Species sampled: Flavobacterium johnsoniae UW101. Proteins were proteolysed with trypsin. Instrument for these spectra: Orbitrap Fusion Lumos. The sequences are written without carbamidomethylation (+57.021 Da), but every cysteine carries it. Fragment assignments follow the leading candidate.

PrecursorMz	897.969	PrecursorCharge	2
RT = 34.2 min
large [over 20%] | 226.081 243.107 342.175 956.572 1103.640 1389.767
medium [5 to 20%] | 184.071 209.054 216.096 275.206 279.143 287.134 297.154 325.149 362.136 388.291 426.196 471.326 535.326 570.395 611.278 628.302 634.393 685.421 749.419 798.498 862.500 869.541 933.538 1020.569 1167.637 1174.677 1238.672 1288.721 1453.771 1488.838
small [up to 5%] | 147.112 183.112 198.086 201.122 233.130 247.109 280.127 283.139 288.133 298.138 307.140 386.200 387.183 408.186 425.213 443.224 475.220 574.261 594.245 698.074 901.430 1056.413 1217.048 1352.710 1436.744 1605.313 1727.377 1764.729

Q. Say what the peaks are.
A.
* 147.112 = y1
* 275.206 = y2
* 388.291 = y3
* 535.326 = y4
* 634.393 = y5
* 749.419 = y6
* 862.500 = y7
* 933.538 = y8
* 1020.569 = y9
* 1167.637 = y10
* 1238.672 = y11
* 1352.710 = y12
* 1453.771 = y13
* 243.107 = b2
* 342.175 = b3
* 443.224 = b4
* 628.302 = b6
* 471.326 = y4-CH4SO
* 570.395 = y5-CH4SO
* 685.421 = y6-CH4SO
* 798.498 = y7-CH4SO
* 869.541 = y8-CH4SO
* 956.572 = y9-CH4SO
* 1103.640 = y10-CH4SO
* 1174.677 = y11-CH4SO
* 1288.721 = y12-CH4SO
* 1389.767 = y13-CH4SO
* 1436.744 = y13-NH3
* 1488.838 = y14-CH4SO
* 226.081 = b2-NH3
* 325.149 = b3-NH3
* 425.213 = b4-H2O
* 426.196 = b4-NH3
* 611.278 = b6-NH3
* 183.112 = int(VT-H2O)
* 198.086 = int(TN-H2O)
* 201.122 = int(VT)
* 216.096 = int(TN)
* 247.109 = int(VM[Oxidation])
* 287.134 = int(TNA)
* 362.136 = int(DVM[Oxidation])
* 386.200 = int(VTNA)
* 387.183 = int(SAID)
* 475.220 = int(IDVM[Oxidation])

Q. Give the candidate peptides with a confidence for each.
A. NQVTNAFSAIDVM[Oxidation]LKK
Reliability: almost certain

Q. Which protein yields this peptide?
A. LemA family protein (Fjoh_2124, A5FI19), residues 27 to 42.